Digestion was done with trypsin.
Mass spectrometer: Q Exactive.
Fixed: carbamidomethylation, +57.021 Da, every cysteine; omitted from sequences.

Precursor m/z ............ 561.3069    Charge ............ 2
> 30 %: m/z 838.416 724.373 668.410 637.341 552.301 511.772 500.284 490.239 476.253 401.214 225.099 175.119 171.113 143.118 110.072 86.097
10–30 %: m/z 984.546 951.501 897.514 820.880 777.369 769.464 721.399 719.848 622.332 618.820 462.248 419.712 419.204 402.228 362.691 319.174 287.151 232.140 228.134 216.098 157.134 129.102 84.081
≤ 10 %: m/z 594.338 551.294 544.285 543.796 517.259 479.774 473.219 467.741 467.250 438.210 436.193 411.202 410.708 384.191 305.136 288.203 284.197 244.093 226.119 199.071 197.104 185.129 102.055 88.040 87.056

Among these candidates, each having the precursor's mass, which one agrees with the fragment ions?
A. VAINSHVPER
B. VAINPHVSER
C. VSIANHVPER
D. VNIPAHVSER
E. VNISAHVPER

Selected: A, VAINSHVPER.

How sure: almost certain
Interpreted peaks:
86.097,immonium L/I
401.214,y3+
110.072,immonium H
838.416,y7+
175.119,y1+
171.113,b2+
724.373,y6+
476.253,y8++
511.772,y9++
552.301,precursor-H2O++
225.099,int(SH)
500.284,y4+
637.341,y5+
143.118,a2+
419.712,y7++
951.501,y8+
622.332,b6+
319.174,y5++
362.691,y6++
157.134,int(AI-CO)
721.399,b7+
228.134,int(IN)
411.202,y7-NH3++
594.338,a6+
102.055,immonium E
467.741,y8-NH3++
87.056,immonium N
384.191,y3-NH3+
438.210,int(NSHV)
185.129,int(AI)
410.708,y7-H2O++
467.250,y8-H2O++
197.104,int(SH-CO)
284.197,b3+